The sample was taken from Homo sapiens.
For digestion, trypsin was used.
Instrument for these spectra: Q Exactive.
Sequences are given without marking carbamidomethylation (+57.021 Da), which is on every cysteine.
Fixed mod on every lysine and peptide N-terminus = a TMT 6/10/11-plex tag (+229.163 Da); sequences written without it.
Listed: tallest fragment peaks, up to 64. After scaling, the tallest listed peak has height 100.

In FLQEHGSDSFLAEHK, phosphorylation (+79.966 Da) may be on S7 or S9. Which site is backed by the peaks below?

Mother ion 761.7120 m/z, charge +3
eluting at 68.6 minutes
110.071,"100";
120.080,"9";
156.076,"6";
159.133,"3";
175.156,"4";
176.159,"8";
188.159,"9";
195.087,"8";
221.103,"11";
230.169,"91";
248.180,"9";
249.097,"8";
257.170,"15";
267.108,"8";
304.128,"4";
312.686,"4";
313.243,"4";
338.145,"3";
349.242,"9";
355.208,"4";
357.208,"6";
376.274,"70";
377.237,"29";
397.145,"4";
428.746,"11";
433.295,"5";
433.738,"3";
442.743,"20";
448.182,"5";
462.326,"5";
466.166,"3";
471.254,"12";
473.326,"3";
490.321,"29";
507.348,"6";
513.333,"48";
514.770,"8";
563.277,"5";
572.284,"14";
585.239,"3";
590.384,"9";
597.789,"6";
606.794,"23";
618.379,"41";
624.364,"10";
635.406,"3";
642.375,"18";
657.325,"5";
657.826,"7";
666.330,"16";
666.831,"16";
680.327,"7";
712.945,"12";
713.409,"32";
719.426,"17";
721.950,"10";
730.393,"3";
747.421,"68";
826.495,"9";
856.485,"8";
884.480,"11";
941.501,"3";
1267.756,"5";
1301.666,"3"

The modification is located at S9, i.e. FLQEHGSDS[+79.9663]FLAEHK. Looking at b7++ at 514.770 and b8++ at 572.284, the match is with S9, not with S7.

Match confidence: 0.95
Could also be: FLQEHGS[+79.9663]DSFLAEHK (0.05)
Fragment matches for the first candidate: 110.07 is imm(H), 120.08 is imm(F), 195.09 is internal HG, 230.17 is whole tag, 249.10 is internal EH-H2O, 257.17 is y2++, 267.11 is internal EH, 312.69 is y3-H2O++, 338.15 is internal AEH, 349.24 is a1, 357.21 is y4++, 376.27 is y1, 377.24 is b1, 397.15 is internal HGSD, 433.74 is b5-H2O++, 442.74 is b5++, 462.33 is a2, 471.25 is b6++, 490.32 is b2, 513.33 is y2, 514.77 is b7++, 563.28 is b8-H2O++, 572.28 is b8++, 590.38 is a3, 606.79 is b9-H3PO4++, 618.38 is b3, 624.36 is y3-H2O, 642.38 is y3, 680.33 is b10-H3PO4++, 713.41 is y4, 719.43 is a4, 730.39 is b4-NH3, 747.42 is b4, 826.50 is y5, 856.49 is a5, 884.48 is b5, 941.50 is b6, 1301.67 is y10-H3PO4